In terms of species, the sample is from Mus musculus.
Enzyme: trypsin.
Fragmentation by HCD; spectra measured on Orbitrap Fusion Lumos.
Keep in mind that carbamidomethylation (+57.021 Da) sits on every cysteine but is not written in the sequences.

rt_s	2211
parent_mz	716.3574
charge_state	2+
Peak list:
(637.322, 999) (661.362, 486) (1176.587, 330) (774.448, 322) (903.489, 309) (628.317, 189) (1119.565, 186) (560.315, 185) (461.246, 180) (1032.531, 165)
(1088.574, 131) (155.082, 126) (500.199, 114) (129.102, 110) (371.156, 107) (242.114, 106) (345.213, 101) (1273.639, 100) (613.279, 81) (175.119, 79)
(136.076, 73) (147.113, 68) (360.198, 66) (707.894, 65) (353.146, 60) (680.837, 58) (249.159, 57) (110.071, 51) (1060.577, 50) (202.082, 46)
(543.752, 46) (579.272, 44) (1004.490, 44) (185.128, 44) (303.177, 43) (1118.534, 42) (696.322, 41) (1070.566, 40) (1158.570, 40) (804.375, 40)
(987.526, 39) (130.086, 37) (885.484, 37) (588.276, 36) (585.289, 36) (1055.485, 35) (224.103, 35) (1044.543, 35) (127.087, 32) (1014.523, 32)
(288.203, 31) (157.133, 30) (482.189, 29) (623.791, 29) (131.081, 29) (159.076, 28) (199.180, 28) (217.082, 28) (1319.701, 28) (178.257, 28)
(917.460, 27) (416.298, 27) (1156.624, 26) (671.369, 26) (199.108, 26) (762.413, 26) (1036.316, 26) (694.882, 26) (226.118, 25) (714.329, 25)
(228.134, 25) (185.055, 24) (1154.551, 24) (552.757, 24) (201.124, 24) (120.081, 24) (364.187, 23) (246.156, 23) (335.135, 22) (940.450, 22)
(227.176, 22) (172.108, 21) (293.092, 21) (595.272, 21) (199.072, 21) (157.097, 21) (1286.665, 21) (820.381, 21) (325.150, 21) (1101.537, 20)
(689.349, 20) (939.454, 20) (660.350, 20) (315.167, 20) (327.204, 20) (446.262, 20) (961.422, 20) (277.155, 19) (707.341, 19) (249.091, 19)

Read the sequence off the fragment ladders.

The precursor appears at m/z 716.3574 with charge 2+; its neutral mass is 1430.700 Da.

For the y series, read from the C-terminus and start from water plus a proton (19.018):
y1 175.119: +156.101 = R
y2 246.156: +71.037 = A
y3 360.198: +114.042 = N
y4 461.246: +101.048 = T
y5 560.315: +99.069 = V
y6 661.362: +101.047 = T
y7 774.448: +113.086 = L/I
y8 903.489: +129.041 = E
y9 1032.531: +129.042 = E
y10 1119.565: +87.034 = S
y11 1176.587: +57.022 = G
y12 1273.639: +97.052 = P
Between the last y ion and the whole peptide (MH+): 158.07 = a gap (could be A + S, or G + T, in either order)

These steps get as far as <158.07>PGSEELTVTNAR, leaving the gaps open. Leu and Ile weigh the same, so both are written L.

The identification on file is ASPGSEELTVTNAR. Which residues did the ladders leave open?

AS accounts for the 158.07 gap (calc. 158.069).
Total: 1430.700 Da calculated, 1430.700 Da from the precursor.

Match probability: 99%
Annotation:
m/z 637.322: y12++
m/z 661.362: y6
m/z 1176.587: y11
m/z 774.448: y7
m/z 903.489: y8
m/z 628.317: y12-H2O++
m/z 1119.565: y10
m/z 560.315: y5
m/z 461.246: y4
m/z 1032.531: y9
m/z 155.082: int. PG
m/z 500.199: int. PGSEE
m/z 371.156: int. PGSE
m/z 242.114: int. SPG
m/z 1273.639: y12
m/z 613.279: int. PGSEEL
m/z 175.119: y1
m/z 360.198: y3
m/z 680.837: y13++
m/z 1158.570: y11-H2O
m/z 885.484: y8-H2O
m/z 224.103: int. SPG-H2O
m/z 127.087: int. PG-CO
m/z 1014.523: y9-H2O
m/z 131.081: a2
m/z 159.076: b2
m/z 217.082: int. SE
m/z 228.134: a3
m/z 201.124: int. TV
m/z 246.156: y2
m/z 199.072: int. SE-H2O
m/z 315.167: int. VTN